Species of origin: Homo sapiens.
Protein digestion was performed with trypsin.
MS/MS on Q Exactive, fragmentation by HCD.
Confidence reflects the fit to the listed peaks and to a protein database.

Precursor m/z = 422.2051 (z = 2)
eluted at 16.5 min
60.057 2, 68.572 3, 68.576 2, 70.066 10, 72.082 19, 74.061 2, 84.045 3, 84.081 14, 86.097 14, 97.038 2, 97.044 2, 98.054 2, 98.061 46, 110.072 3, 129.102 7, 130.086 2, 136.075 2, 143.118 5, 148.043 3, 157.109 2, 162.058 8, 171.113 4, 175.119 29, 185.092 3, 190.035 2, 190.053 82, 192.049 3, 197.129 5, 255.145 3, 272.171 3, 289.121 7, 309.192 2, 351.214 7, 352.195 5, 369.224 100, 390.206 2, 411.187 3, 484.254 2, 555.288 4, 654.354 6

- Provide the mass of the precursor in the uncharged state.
  842.396 Da, calculated as (m/z − 1.00728) × 2.

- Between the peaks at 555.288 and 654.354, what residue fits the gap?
  The gap equals 99.066 and corresponds to valine (V), which has a residue mass of 99.068.

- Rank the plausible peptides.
  [Acetyl]-M[Oxidation]VADPPR
Probability correct: 99%
Other contenders: none in contention

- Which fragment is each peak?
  [(70.07, "imm P"), (72.08, "imm V"), (143.12, "internal VA-CO"), (157.11, "y1-H2O"), (162.06, "a1"), (171.11, "internal VA"), (175.12, "y1"), (190.05, "b1"), (255.15, "y2-NH3"), (272.17, "y2"), (289.12, "b2"), (351.21, "y3-H2O"), (352.20, "y3-NH3"), (369.22, "y3"), (390.21, "parent-CH4SO^2+"), (411.19, "b4-CH4SO"), (484.25, "y4"), (555.29, "y5"), (654.35, "y6")]